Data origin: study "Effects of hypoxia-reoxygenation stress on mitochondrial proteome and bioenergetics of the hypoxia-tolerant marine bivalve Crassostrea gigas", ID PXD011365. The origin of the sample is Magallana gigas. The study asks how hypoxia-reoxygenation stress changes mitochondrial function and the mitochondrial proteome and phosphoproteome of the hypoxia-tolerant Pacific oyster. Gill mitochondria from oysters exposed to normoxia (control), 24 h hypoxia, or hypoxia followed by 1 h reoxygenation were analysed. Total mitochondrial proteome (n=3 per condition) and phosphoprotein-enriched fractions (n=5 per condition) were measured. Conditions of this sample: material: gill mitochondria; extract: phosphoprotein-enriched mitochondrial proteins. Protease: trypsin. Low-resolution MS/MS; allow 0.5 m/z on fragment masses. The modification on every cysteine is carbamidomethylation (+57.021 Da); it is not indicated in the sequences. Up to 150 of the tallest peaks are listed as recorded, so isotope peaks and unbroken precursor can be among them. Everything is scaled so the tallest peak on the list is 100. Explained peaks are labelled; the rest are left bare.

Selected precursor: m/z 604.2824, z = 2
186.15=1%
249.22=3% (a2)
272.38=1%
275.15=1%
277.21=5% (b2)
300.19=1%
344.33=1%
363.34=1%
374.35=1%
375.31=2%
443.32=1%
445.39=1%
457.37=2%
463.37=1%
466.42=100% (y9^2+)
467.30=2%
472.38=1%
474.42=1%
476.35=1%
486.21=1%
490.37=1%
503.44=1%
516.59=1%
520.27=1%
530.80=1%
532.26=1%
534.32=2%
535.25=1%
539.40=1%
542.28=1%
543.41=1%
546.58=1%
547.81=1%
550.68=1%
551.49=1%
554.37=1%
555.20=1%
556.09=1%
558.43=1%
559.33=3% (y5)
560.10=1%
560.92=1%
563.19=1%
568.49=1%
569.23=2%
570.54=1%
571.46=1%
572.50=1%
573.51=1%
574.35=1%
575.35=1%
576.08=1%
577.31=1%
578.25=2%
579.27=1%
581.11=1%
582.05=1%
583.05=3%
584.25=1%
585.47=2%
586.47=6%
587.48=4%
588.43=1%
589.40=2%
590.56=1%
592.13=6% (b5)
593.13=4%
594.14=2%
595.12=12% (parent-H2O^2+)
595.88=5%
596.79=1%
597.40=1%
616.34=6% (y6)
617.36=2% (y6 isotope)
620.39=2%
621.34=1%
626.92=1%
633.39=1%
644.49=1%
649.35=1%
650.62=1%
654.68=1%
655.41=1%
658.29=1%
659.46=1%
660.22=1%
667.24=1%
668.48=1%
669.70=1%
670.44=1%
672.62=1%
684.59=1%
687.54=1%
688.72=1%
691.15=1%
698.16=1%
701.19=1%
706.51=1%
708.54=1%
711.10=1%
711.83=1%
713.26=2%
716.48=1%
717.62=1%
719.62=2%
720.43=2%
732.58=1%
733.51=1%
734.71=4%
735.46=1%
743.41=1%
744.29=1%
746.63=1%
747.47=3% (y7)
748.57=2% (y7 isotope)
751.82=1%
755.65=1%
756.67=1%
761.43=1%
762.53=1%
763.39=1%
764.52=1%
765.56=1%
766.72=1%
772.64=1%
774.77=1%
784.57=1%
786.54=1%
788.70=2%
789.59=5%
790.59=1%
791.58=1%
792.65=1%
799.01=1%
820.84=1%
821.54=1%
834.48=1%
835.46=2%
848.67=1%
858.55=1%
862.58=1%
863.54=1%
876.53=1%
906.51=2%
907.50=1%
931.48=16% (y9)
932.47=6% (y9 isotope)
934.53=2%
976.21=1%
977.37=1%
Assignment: FEPSMGPVMGR, 99%
Calculated mass: 1206.5525 Da | Backbone bonds with an ion: 4 of 10 | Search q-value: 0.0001 | Observed mass: 1206.550 Da | Residues the ladder does not order: F1-E2, P3-S4, P7-R11